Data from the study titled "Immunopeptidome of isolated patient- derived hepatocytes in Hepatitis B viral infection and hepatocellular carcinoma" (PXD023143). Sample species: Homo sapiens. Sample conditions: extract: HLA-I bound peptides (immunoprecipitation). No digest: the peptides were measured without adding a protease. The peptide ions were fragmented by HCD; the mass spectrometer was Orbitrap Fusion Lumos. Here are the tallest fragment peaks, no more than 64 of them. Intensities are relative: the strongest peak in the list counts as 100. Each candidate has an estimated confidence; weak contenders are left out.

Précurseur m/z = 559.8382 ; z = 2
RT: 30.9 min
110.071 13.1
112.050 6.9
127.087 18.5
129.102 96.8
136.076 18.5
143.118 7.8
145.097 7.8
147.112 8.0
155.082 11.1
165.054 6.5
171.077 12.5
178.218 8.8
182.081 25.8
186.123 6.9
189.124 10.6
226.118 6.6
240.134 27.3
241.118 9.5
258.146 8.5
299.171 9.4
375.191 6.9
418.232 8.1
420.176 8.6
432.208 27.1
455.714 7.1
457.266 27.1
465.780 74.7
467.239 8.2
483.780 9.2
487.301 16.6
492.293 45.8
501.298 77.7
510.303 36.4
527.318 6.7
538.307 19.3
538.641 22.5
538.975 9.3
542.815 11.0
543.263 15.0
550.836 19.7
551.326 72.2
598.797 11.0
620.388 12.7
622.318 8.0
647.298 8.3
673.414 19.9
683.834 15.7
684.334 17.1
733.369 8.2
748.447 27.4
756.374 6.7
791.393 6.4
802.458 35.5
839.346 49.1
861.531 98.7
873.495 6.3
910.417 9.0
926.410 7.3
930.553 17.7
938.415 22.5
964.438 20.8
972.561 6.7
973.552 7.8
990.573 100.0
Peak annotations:
189.12: y2
620.39: y5
748.45: y6
861.53: y7
990.57: y8
258.15: b2
802.46: b6
930.55: b7
465.78: b7++
501.30: b8++
972.56: y8-H2O
973.55: y8-NH3
240.13: b2-H2O
241.12: b2-NH3
457.27: b7-NH3++
492.29: b8-H2O++
550.84: prec-H2O++
551.33: prec-NH3++
Proposed sequence: KELQRFKAV - 99%
Modified residues: none; Theoretical neutral mass: 1117.6608 Da; Error: +1.0 ppm; Matched intensity: 49%; Cleavages seen: 7 of 8; Observed mass: 1117.662 Da; Residues whose order the peaks leave open: R5-F6